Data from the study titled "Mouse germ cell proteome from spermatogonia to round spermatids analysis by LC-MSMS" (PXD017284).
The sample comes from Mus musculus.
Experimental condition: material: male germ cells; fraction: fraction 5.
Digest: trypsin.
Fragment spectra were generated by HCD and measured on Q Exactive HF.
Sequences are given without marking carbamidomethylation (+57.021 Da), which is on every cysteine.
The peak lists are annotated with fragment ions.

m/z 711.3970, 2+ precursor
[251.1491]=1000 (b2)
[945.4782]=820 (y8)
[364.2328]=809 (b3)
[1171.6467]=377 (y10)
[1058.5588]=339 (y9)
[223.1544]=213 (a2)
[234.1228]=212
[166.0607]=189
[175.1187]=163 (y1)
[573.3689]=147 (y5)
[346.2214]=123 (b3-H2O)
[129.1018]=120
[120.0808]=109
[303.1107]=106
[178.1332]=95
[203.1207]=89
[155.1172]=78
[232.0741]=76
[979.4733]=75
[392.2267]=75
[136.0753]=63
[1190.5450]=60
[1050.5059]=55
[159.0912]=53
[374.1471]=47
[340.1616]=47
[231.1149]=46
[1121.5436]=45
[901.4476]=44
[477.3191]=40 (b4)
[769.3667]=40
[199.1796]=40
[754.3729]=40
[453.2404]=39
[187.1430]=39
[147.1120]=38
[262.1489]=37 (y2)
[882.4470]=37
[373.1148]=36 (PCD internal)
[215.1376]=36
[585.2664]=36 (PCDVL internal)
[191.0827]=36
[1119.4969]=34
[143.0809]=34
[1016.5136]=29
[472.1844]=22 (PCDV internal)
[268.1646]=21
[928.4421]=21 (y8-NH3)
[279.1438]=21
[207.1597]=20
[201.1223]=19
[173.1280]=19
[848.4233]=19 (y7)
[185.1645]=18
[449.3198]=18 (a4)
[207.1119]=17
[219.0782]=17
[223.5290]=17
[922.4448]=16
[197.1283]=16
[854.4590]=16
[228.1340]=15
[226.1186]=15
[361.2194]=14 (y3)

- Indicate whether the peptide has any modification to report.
  None.

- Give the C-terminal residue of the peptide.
  The residue is arginine (R).

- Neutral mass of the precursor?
  M = (m/z − 1.00728) × 2 = 1420.779 Da.

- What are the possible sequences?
  - LHLLPCDVLVSR | high, 99%

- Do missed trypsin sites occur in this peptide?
  None were missed.

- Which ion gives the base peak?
  m/z 251.1491 is identified as b2, representing the first 2 residues (LH), charge 1+.

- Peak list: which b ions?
  b2, b3 and b4.